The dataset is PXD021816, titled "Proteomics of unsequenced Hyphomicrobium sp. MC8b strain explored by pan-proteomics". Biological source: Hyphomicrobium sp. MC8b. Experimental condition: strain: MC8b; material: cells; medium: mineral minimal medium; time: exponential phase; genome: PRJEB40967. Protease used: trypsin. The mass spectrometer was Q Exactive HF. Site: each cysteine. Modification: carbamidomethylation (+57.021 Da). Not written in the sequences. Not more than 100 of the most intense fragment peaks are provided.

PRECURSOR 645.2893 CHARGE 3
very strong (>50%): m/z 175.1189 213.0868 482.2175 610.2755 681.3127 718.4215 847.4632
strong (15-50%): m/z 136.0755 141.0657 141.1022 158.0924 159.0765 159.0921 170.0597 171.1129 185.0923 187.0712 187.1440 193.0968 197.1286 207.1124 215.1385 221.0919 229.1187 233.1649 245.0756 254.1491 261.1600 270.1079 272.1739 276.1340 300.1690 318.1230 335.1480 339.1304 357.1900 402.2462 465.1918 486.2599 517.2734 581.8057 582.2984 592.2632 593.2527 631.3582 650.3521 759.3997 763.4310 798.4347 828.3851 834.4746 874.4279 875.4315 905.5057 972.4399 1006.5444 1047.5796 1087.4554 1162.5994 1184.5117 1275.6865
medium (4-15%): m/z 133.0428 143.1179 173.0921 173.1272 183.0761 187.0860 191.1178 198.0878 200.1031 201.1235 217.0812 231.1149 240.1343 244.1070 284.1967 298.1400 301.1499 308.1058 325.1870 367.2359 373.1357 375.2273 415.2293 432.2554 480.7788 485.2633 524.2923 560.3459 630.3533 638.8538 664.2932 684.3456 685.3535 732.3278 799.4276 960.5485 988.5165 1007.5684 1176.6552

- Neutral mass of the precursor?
  The neutral mass is 1932.846 Da, from (m/z − 1.00728) × 3.

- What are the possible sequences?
  IWGYETPDGSFAQFCR 99%

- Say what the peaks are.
  - imm(C(cam)), 133.0428
- imm(Y), 136.0755
- y1-NH3, 158.0924
- imm(W), 159.0921
- y1, 175.1189
- PDG internal, 270.1079
- a2, 272.1739
- b2, 300.1690
- y2-NH3, 318.1230
- y2, 335.1480
- b3, 357.1900
- y3-NH3, 465.1918
- y3, 482.2175
- y4-H2O, 592.2632
- y4-NH3, 593.2527
- y4, 610.2755
- y5-NH3, 664.2932
- y5, 681.3127
- b6-H2O, 732.3278
- y6, 828.3851
- y8, 972.4399
- y9, 1087.4554
- y10, 1184.5117